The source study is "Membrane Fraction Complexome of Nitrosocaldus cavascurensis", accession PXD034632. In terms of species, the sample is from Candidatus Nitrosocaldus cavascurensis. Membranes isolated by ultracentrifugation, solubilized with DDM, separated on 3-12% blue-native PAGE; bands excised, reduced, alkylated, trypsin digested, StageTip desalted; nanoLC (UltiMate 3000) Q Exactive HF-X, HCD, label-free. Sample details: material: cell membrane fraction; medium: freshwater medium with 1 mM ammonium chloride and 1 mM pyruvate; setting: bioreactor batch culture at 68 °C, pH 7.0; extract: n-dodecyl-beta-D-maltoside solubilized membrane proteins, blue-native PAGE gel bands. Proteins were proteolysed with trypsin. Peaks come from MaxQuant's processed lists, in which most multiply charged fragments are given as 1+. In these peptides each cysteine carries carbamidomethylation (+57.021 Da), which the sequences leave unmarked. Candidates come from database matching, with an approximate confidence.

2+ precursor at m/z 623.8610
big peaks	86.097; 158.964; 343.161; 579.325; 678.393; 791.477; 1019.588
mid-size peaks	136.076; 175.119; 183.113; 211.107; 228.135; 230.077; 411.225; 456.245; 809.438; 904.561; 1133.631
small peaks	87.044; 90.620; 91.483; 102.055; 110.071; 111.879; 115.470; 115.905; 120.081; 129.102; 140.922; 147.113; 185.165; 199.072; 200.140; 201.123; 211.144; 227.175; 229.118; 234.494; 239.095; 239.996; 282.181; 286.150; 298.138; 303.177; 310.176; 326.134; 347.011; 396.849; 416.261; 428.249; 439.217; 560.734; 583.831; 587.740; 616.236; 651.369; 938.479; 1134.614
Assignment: INDILVYLQR
Posterior probability: 99%
PTMs: none | Monoisotopic mass: 1245.7081 Da | Explained intensity: 76% | Cleavages seen: 9 of 9 | Neutral mass: 1245.707 Da | Order not shown by the fragments: none
What each peak is:
| m/z | ion |
|---|---|
| 86.097 | Imm-L/I |
| 136.076 | Imm-Y |
| 175.119 | y1+ |
| 200.140 | a2+ |
| 201.123 | internal-DI-CO |
| 211.107 | b2-NH3+ |
| 227.175 | internal-IL |
| 228.135 | b2+ |
| 229.118 | internal-DI |
| 230.077 | internal-ND |
| 286.150 | y2-NH3+ |
| 303.177 | y2+ |
| 326.134 | b3-NH3+ |
| 343.161 | b3+ |
| 416.261 | y3+ |
| 428.249 | a4+ |
| 439.217 | b4-NH3+ |
| 456.245 | b4+ |
| 579.325 | y4+ |
| 651.369 | b6-NH3+ |
| 678.393 | y5+ |
| 791.477 | y6+ |
| 904.561 | y7+ |
| 1019.588 | y8+ |
| 1133.631 | y9+ |